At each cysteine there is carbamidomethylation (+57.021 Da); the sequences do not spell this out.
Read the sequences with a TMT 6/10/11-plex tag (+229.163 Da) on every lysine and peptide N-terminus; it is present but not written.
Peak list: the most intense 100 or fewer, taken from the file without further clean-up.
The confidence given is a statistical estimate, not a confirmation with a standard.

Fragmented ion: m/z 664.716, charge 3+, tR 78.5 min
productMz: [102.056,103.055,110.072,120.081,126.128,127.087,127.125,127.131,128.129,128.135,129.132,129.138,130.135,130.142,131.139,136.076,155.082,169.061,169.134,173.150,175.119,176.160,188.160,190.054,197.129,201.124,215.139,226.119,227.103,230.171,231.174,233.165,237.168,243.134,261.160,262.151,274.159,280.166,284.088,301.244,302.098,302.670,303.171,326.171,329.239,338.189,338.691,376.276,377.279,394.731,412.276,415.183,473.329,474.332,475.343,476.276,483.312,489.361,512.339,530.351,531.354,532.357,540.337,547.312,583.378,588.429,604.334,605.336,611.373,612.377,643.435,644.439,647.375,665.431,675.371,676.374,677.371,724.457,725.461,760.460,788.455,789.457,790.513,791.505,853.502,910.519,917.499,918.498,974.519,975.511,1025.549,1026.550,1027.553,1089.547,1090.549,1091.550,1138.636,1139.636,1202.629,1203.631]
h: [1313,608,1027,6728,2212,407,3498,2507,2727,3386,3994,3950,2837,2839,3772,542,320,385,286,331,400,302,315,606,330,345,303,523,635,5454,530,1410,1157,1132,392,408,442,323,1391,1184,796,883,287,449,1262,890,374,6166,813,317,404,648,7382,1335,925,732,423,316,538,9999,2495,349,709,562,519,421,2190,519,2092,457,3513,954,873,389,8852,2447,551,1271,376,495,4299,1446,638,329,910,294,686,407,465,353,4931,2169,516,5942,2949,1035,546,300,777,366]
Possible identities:
1. VM(ox)AGALEGDLFIGPK (about even)
2. VM(ox)AGALEGDIFIGPK (about even)
Measured neutral mass: 1991.126 Da
Peaks accounted for (best match):
  530.351 y3
  675.371 b5
  473.329 y2
  120.081 immonium F
  376.276 y1
  1089.547 b9
  230.171 cleaved tag
  1025.549 b9-CH4SO
  788.455 b6
  129.132 reporter ion
  129.138 reporter ion
  131.139 reporter ion
  643.435 y4
  127.125 reporter ion
  128.135 reporter ion
  1090.549 b9 isotope
  130.142 reporter ion
  130.135 reporter ion
  128.129 reporter ion
  127.131 reporter ion
  531.354 y3 isotope
  676.374 b5 isotope
  126.128 reporter ion
  604.334 b4
  1026.550 b9-CH4SO isotope
  611.373 b5-CH4SO
  789.457 b6 isotope
  233.165 LF-CO internal
  284.088 EGD-H2O internal
  474.332 y2 isotope
  102.056 immonium E
  724.457 b6-CH4SO
  329.239 b1
  301.244 a1
  237.168 y2^2
  243.134 LE internal
  1091.550 b9 2nd isotope
  644.439 y4 isotope
  853.502 b7-CH4SO
  647.375 a5
  377.279 y1 isotope
  302.098 EGD internal
  1202.629 b10
  476.276 b2
  540.337 b4-CH4SO
  917.499 b7
  415.183 LEGD internal
  547.312 b3
  677.371 b5 2nd isotope
  1138.636 b10-CH4SO
  512.339 y3-H2O
  231.174 cleaved tag isotope
  605.336 b4 isotope
  1027.553 b9-CH4SO 2nd isotope
  760.460 a6
  974.519 b8
  612.377 b5-CH4SO isotope
  483.312 b3-CH4SO
  127.087 GP-CO internal
  918.498 b7 isotope
  412.276 b2-CH4SO
  261.160 LF internal
  725.461 b6-CH4SO isotope
  1203.631 b10 isotope
  532.357 y3 2nd isotope
  155.082 GP internal
  215.139 LE-CO internal
  1139.636 b10-CH4SO isotope
  910.519 b8-CH4SO

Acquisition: Sample from Mus musculus. Protease: trypsin. The peptides were measured on Q Exactive HF.